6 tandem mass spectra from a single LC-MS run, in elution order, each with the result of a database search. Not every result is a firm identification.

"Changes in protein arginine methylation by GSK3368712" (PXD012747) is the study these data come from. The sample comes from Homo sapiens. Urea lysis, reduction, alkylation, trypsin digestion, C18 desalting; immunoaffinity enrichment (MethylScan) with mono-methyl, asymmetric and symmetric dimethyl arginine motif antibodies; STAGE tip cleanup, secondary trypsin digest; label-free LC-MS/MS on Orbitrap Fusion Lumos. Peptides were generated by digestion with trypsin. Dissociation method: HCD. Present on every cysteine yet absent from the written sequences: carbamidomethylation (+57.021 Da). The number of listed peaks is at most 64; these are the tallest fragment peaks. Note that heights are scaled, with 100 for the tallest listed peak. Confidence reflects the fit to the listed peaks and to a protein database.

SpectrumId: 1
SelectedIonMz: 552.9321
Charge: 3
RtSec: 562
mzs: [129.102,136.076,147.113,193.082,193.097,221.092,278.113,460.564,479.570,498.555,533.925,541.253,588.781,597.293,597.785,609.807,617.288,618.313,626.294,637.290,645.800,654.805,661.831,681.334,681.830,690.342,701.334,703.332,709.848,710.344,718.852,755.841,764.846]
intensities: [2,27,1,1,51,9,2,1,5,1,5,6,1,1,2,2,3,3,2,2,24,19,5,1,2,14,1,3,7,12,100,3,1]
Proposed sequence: GYGGSQGGGRGR(me2)GGYDK, very low, 20% or GYGGSQGGGR(me2)GRGGYDK, very low, 20% or anything else, low, 60%
Marked peaks under the best match: y1+ at 147.113; y12++ at 618.313; y13++ at 661.831; y14++ at 690.342; y14+++ at 460.564; y15++ at 718.852; y15+++ at 479.570; y16+++ at 533.925; b2+ at 221.092; b3+ at 278.113; b16++ at 755.841; y1-H2O+ at 129.102; y12-NH3++ at 609.807; y14-H2O++ at 681.334; y14-NH3++ at 681.830; y15-H2O++ at 709.848; y15-NH3++ at 710.344; a2+ at 193.097; imm Y at 136.076

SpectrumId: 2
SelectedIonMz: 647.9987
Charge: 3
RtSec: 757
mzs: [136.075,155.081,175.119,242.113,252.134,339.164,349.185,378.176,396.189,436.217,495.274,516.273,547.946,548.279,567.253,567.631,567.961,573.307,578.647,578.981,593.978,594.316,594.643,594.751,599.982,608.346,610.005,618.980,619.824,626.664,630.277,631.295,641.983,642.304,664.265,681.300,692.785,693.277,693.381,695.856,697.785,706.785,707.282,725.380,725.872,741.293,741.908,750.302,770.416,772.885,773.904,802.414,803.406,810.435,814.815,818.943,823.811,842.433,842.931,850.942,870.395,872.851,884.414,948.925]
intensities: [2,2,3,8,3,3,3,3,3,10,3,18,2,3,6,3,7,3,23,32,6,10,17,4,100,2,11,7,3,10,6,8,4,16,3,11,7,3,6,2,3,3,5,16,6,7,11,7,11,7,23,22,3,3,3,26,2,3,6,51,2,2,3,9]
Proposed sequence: SGPPGPPGGPGM(ox)PPGGRGR(me2)GR, very low, 15% or SGPPGPPGGPGM(ox)PPGGR(me2)GRGR, very low, 15% or anything else, medium, 70%
Marked peaks under the best match: y1+ at 175.119; y12++ at 619.824; y15++ at 725.380; y16++ at 773.904; y17++ at 802.414; y18++ at 850.942; y18+++ at 567.631; y19+++ at 599.982; b3+ at 242.113; b4+ at 339.164; b5+ at 396.189; y15-CH4SO++ at 693.381; y16-CH4SO++ at 741.908; y17-CH4SO++ at 770.416; y18-CH4SO++ at 818.943; y18-NH3++ at 842.433; b5-H2O+ at 378.176; prec-CH4SO+++ at 626.664; prec-H2O+++ at 641.983; int(GPP) at 252.134; int(PPGP) at 349.185; y18-NH3++ 13C at 842.931

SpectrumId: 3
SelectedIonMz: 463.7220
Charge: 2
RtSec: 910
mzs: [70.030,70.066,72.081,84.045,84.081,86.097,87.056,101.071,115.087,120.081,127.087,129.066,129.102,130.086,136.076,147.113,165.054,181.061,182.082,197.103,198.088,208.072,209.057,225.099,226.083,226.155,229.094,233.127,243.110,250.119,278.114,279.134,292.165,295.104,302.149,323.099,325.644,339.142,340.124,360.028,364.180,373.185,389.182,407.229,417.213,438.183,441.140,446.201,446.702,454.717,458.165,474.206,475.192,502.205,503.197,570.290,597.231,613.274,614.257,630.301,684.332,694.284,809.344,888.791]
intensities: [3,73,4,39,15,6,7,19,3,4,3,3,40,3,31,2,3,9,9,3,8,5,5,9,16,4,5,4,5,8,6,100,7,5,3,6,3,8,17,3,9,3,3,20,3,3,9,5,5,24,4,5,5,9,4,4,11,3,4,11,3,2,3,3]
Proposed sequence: QNNYKPY, high, 99%
PTMs: none; Chemical formula: C42H59N11O13; Calculated mass: 925.4294 Da; Protein: Heterogeneous nuclear ribonucleoprotein A/B (HNRNPAB, Q99729)
Marked peaks: y1+ at 182.082; y2+ at 279.134; y3+ at 407.229; y4+ at 570.290; y5+ at 684.332; b2+ at 243.110; b6++ at 373.185; b2-H2O+ at 225.099; b2-NH3+ at 226.083; b3-H2O+ at 339.142; b3-NH3+ at 340.124; b4-H2O+ at 502.205; b5-H2O+ at 630.301; b6-H2O++ at 364.180; a1+ at 101.071; prec-H2O++ at 454.717; int(KP) at 226.155; int(NN) at 229.094; int(NY-CO) at 250.119; int(NY) at 278.114; int(YK) at 292.165; imm P at 70.066; imm Q-NH3 at 84.045; imm K-NH3 at 84.081; imm N at 87.056; imm Y at 136.076

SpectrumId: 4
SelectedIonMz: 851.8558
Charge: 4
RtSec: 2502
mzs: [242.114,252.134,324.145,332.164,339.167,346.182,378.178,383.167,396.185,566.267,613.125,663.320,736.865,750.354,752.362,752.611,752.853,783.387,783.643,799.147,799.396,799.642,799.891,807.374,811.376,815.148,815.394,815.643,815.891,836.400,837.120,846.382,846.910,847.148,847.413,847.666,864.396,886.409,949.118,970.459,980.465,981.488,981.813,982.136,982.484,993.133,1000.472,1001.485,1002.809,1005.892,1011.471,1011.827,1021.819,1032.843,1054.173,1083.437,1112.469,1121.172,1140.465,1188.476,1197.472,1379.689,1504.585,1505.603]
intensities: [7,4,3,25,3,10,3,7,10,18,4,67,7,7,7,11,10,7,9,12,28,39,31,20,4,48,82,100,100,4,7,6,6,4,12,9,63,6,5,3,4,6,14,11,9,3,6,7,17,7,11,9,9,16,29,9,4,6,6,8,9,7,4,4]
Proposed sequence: GGSDGYGSGRGFGDGYNGYGGGP(ox)GGGNFGGSPGYGGGR, very low, 25% or anything else, medium, 75%
Marked peaks: y4+ at 346.182; y6+ at 566.267; y7+ at 663.320; y7++ at 332.164; y8+ at 750.354; y9+ at 807.374; y10+ at 864.396; y11+ at 1011.471; b24++ at 1083.437; b27++ at 1197.472; y10-H2O+ at 846.382; b27-H2O++ at 1188.476; int(GSP) at 242.114

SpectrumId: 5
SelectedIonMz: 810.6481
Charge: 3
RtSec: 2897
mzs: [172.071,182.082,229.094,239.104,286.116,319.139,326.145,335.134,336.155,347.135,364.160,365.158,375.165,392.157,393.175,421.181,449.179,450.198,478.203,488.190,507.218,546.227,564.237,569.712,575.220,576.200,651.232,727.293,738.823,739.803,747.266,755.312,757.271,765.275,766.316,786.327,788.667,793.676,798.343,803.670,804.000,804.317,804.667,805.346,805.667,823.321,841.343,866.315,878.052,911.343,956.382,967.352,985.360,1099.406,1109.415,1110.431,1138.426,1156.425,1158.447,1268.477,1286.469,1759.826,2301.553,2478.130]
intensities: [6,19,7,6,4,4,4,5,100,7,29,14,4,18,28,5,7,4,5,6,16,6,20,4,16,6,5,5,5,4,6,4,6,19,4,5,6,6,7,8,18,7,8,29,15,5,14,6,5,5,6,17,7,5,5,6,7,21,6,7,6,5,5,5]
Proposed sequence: GGGGYGGSGDGYNGFGNDGGYGGGGPGY, high, 99%
PTMs: none; Chemical formula: C103H132N30O40; Calculated mass: 2428.9217 Da; Protein: Heterogeneous nuclear ribonucleoprotein A1 (HNRNPA1, P09651)
Marked peaks: y1+ at 182.082; y2+ at 239.104; y3+ at 336.155; y4+ at 393.175; y5+ at 450.198; y6+ at 507.218; y7+ at 564.237; y8+ at 727.293; y10+ at 841.343; y11+ at 956.382; b3+ at 172.071; b4+ at 229.094; b5+ at 392.157; b6+ at 449.179; b10+ at 765.275; b12+ at 985.360; b13+ at 1099.406; b14+ at 1156.425; y4-H2O+ at 375.165; y13-H2O+ at 1109.415; b7-H2O+ at 488.190; b8-H2O+ at 575.220; b10-H2O+ at 747.266; b12-H2O+ at 967.352; b14-H2O+ at 1138.426; b15-NH3+ at 1286.469; a5+ at 364.160; a6+ at 421.181; int(NGF) at 319.139; int(GYN) at 335.134

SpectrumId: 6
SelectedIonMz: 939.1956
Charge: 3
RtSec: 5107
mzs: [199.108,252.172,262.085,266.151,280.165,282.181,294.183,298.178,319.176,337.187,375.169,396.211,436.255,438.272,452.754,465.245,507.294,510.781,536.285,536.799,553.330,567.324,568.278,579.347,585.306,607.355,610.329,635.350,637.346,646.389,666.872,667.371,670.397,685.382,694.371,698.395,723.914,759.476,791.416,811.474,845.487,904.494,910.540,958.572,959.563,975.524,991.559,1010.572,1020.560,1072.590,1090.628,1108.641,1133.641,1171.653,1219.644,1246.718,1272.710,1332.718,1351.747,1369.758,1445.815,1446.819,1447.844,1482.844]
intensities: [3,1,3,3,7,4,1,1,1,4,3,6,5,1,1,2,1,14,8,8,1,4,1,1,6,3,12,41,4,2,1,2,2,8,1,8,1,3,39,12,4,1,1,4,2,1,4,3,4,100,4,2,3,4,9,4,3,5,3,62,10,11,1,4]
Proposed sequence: AGAPPAAVPIINM(ox)ILPTVPALPGPGPGPGR with an M+1 precursor, high, 99%
PTMs: oxidation on M13; Chemical formula: C129H212N34O34S; Calculated mass: 2813.5626 Da; Protein: DNA-binding protein RFX5 (RFX5, P48382)
Marked peaks: y7+ at 637.346; y7++ at 319.176; y8+ at 694.371; y9+ at 791.416; y9++ at 396.211; y10+ at 904.494; y10++ at 452.754; y11+ at 975.524; y12+ at 1072.590; y12++ at 536.799; y13+ at 1171.653; y14+ at 1272.710; y15+ at 1369.758; y15++ at 685.382; y16+ at 1482.844; y22++ at 1090.628; b6+ at 465.245; b7+ at 536.285; b8+ at 635.350; b10+ at 845.487; b11+ at 958.572; b13+ at 1219.644; b14+ at 1332.718; b15+ at 1445.815; y15-H2O+ at 1351.747; a8+ at 607.355; int(PT) at 199.108; int(NM(ox)) at 262.085; int(APP) at 266.151; int(PTV-H2O) at 280.165; int(PAL) at 282.181; int(PTV) at 298.178; int(APPA) at 337.187; int(INM(ox)) at 375.169; int(PPAAV) at 436.255; int(PIIN) at 438.272; int(PTVPAL) at 579.347; int(PIINM(ox)) at 585.306; int(PIINM(ox)I) at 698.395; b15+ 13C at 1446.819